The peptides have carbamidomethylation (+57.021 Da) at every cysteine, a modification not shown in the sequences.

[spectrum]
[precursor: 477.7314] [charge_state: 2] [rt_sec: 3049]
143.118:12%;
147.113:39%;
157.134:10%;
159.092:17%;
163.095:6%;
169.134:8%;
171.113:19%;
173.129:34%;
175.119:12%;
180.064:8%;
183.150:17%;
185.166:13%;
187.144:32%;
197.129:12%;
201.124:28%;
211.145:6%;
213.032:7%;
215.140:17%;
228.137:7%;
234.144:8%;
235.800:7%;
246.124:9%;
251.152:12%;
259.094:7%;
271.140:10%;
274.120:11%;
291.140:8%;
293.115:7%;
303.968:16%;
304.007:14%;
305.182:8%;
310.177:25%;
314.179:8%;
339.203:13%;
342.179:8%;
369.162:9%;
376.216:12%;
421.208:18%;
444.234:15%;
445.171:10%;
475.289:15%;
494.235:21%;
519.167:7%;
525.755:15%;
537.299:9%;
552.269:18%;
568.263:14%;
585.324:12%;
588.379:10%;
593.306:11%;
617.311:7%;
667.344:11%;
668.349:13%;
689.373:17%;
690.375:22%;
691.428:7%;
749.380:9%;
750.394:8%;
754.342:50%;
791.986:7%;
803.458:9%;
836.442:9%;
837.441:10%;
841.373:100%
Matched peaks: 841.373 is y6, 754.342 is y5, 147.113 is y1, 173.129 is a2, 201.124 is b2, 310.177 is y2, 421.208 is y3-H2O, 159.092 is Imm-W, 568.263 is y4, 445.171 is internal-WEE, 369.162 is y5-NH3²⁺
Peptide matches:
1) ISWEEYK - 98%
Theoretical neutral mass: 953.4494 Da
Protein: Reticulocalbin-1 (RCN1, G3N2L2)
Residues: 135-141
Order not shown by the fragments: none
Probable co-eluting peptide: HLGGEVSCLVAGTK (3+), giving 251.152 is b2, 305.182 is y3, 475.289 is y5, 494.235 is b5, 593.306 is b6

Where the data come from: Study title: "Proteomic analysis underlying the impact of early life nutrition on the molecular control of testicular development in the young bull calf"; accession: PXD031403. Derived from Bos taurus. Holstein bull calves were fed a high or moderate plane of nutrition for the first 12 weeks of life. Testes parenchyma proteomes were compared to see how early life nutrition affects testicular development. The sample: material: testes parenchyma. The protein sample was treated with trypsin for digestion. Fragmentation: HCD; instrument: Q Exactive.